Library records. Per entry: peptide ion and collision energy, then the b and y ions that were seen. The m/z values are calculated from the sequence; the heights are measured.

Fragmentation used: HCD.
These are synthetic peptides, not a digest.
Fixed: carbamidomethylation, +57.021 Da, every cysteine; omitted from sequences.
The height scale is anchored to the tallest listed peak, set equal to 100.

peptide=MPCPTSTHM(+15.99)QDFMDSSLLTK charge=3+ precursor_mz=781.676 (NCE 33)
389.131 100 [b3]
248.160 87 [y2]
977.948 69 [y17 2+]
147.113 58 [y1]
361.245 45 [y3]
648.393 37 [y6]
1041.529 37 [y9]
763.420 36 [y7]
894.460 30 [y8]
1156.555 27 [y10]
229.101 24 [b2]
878.898 15 [y15 2+]
784.858 9 [y13 2+]
848.317 9 [b14 2+]
474.329 9 [y4]
1057.963 8 [y18 2+]
725.283 8 [b12 2+]
1284.614 7 [y11]
561.361 7 [y5]
594.236 7 [b10 2+]
456.689 6 [b8 2+]

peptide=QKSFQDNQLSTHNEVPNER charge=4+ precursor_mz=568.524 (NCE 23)
648.321 100 [y11 2+]
515.257 99 [y4]
591.779 88 [y10 2+]
712.350 28 [y12 2+]
829.382 23 [b14 2+]
258.132 21 [y4 2+]
826.885 18 [y14 2+]
553.257 18 [b14 3+]
488.728 18 [b8 2+]
548.263 12 [y9 2+]
769.371 11 [y13 2+]
424.698 10 [b7 2+]
614.326 9 [y5]
545.270 7 [b9 2+]
586.280 7 [b15 3+]
734.347 6 [b6]
857.411 6 [y7]
848.390 6 [b7]
497.739 6 [y8 2+]
475.236 3 [y12 3+]
513.250 3 [y13 3+]
619.320 3 [b5]
367.677 3 [b6 2+]
175.119 3 [y1]
878.916 3 [b15 2+]
418.204 3 [y3]
594.279 2 [y15 3+]
743.368 2 [y6]
976.448 2 [b8]
551.592 2 [y14 3+]

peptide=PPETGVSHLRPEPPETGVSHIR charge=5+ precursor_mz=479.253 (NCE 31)
512.294 100 [y4]
434.226 55 [b12 3+]
650.836 51 [b12 2+]
466.577 49 [b13 3+]
425.262 31 [y3]
256.651 29 [y4 2+]
668.384 24 [y6]
546.793 24 [y10 2+]
288.203 23 [y2]
385.219 19 [y7 2+]
699.362 19 [b13 2+]
541.942 18 [b15 3+]
769.432 18 [y7]
482.225 18 [b5]
498.267 18 [y9 2+]
690.368 17 [y19 3+]
440.230 16 [y12 3+]
175.119 16 [y1]
575.645 15 [y15 3+]
213.135 14 [y3 2+]
581.293 11 [b6]
306.185 11 [y5 2+]
324.155 11 [b3]
611.362 11 [y5]
257.149 10 [y7 3+]
891.444 9 [b17 2+]
529.958 9 [y14 3+]
537.788 9 [b10 2+]
812.410 8 [b15 2+]
733.382 8 [y20 3+]
334.696 8 [y6 2+]
898.474 8 [y8]
604.655 8 [y16 3+]
364.865 6 [y10 3+]
594.632 5 [b17 3+]
906.479 5 [y16 2+]
195.113 5 [b2]
862.963 5 [y15 2+]
995.527 5 [y9]
498.928 4 [b14 3+]
332.514 4 [y9 3+]
358.861 4 [b10 3+]
403.196 3 [b8 2+]

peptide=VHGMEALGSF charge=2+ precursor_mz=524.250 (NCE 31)
166.086 100 [y1]
625.276 56 [b6]
795.382 39 [b8]
253.118 38 [y2]
738.360 35 [b7]
882.414 21 [b9]
237.135 17 [b2]
554.239 12 [b5]
294.156 8 [b3]
310.140 8 [y3]
369.684 5 [b7 2+]
425.197 4 [b4]
398.195 3 [b8 2+]
441.711 2 [b9 2+]
313.142 2 [b6 2+]
423.224 1 [y4]
494.261 1 [y5]
474.716 1 [y9 2+]
811.365 1 [y8]

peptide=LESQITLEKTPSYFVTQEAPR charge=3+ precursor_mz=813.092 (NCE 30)
1294.643 100 [y11]
883.460 52 [y15 2+]
701.358 44 [y6]
1048.033 29 [b18 2+]
800.426 22 [y7]
947.495 19 [y8]
600.310 17 [y5]
343.209 17 [y3]
472.251 15 [y4]
1042.578 14 [b9]
272.172 14 [y2]
672.356 13 [b6]
175.119 11 [y1]
647.825 11 [y11 2+]
243.134 10 [b2]
1197.590 10 [y10]
1110.558 8 [y9]
458.225 7 [b4]
819.425 5 [b14 2+]
1162.592 4 [y20 2+]

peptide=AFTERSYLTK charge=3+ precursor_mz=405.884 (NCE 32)
499.269 100 [y8 2+]
147.113 69 [y1]
248.160 64 [y2]
572.803 28 [y9 2+]
219.113 17 [b2]
448.745 13 [y7 2+]
361.245 9 [y3]
384.224 6 [y6 2+]
611.340 4 [y5]
896.484 4 [y7]
767.441 3 [y6]
997.531 3 [y8]
524.308 2 [y4]
535.269 1 [b9 2+]
855.400 1 [b7]
320.160 1 [b3]
605.304 1 [b5]

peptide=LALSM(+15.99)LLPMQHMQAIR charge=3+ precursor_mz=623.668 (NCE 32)
556.279 100 [y9 2+]
1111.550 67 [y9]
185.128 34 [b2]
612.821 26 [y10 2+]
755.398 18 [y6]
175.119 16 [y1]
618.339 15 [y5]
786.396 8 [y13 2+]
883.457 8 [y7]
669.363 6 [y11 2+]
298.213 6 [b3]
1014.497 5 [y8]
532.280 5 [b5]
487.299 4 [y4]
442.232 4 [y7 2+]
507.752 4 [y8 2+]

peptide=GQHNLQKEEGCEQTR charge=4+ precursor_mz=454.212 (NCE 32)
404.225 100 [y3]
276.167 73 [y2]
533.268 72 [y4]
561.270 39 [b10 2+]
175.119 32 [y1]
678.332 30 [b6]
550.273 24 [b5]
437.189 24 [b4]
532.760 20 [b9 2+]
323.146 14 [b3]
468.238 13 [b8 2+]
186.087 10 [b2]
632.783 7 [y10 2+]
568.754 6 [y9 2+]
543.586 5 [y13 3+]
641.286 5 [b11 2+]
806.427 5 [b7]
275.640 5 [b5 2+]
339.670 5 [b6 2+]
693.298 4 [y5]
705.807 4 [b12 2+]

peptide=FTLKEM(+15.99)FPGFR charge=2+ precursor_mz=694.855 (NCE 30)
899.408 100 [y7]
570.797 74 [y9 2+]
514.255 67 [y8 2+]
476.262 51 [y4]
621.321 41 [y10 2+]
770.365 37 [y6]
249.123 35 [b2]
623.330 30 [y5]
175.119 27 [y1]
1027.503 26 [y8]
1140.587 26 [y9]
619.345 9 [b5]

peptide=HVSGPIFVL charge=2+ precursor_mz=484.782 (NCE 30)
738.393 100 [b7]
591.325 70 [b6]
231.170 17 [y2]
837.462 10 [b8]
132.102 9 [y1]
381.188 9 [b4]
237.135 8 [b2]
369.700 5 [b7 2+]
239.624 2 [b5 2+]
478.241 2 [b5]
296.166 2 [b6 2+]
324.167 1 [b3]
378.239 1 [y3]

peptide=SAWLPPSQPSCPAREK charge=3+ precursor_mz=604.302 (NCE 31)
677.333 100 [y12 2+]
345.156 18 [b3]
628.806 9 [y11 2+]
944.462 9 [y8]
733.875 6 [y13 2+]
458.240 3 [b4]
1256.605 3 [y11]
159.076 3 [b2]
147.113 2 [y1]
600.346 2 [y5]
580.280 2 [y10 2+]
472.735 1 [y8 2+]
1159.552 1 [y10]
1072.520 1 [y9]